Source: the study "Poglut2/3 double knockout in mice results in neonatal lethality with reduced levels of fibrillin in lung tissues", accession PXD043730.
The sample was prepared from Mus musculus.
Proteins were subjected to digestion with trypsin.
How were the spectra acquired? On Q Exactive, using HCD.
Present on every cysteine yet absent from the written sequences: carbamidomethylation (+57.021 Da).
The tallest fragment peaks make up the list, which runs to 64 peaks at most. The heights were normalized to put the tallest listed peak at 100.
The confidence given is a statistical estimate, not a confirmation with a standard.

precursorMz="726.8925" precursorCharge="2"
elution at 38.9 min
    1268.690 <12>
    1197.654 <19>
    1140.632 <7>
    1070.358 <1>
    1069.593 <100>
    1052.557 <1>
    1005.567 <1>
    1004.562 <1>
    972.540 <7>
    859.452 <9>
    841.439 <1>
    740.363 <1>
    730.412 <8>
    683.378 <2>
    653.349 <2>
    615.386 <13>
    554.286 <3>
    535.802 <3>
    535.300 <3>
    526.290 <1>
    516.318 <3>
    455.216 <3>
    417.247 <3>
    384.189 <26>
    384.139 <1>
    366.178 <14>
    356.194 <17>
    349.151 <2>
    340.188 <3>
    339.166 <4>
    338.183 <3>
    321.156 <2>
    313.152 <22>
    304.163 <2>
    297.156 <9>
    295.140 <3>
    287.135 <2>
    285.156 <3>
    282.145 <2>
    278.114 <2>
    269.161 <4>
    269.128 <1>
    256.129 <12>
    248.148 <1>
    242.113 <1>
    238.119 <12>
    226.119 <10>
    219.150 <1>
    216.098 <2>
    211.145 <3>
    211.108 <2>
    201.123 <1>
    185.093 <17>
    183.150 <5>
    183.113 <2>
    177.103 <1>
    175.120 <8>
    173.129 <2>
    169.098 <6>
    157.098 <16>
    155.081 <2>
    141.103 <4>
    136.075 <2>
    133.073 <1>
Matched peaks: {"y1": 175.120, "y2": 304.163, "y3": 417.247, "y4": 516.318, "y5": 615.386, "y6": 730.412, "y7": 859.452, "y8": 972.540, "y9": 1069.593, "y9^2": 535.300, "y10": 1140.632, "y11": 1197.654, "y12": 1268.690, "y13^2": 683.378, "b2": 185.093, "b3": 256.129, "b4": 313.152, "b5": 384.189, "y2-NH3": 287.135, "y7-H2O": 841.439, "y9-NH3": 1052.557, "y9-H2O^2": 526.290, "b3-H2O": 238.119, "b4-H2O": 295.140, "b5-H2O": 366.178, "a2": 157.098, "a4": 285.156, "a5": 356.194, "internal-PA-CO": 141.103, "internal-PA": 169.098, "internal-PL-CO": 183.150, "internal-PL": 211.145, "internal-PAG": 226.119, "internal-PAGA": 297.156, "internal-PLE": 340.188, "internal-PLED": 455.216, "internal-PLEDV": 554.286, "internal-PLEDVV": 653.349, "y9^2 M+1": 535.802}
Match: SPAGAPLEDVVIER 99%
Chemical formula: C63H105N17O22
Precursor mass error: +5.8 ppm
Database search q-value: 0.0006
Taxon: Mus musculus
Precursor neutral mass: 1451.770 Da
Residues the ladder does not order: none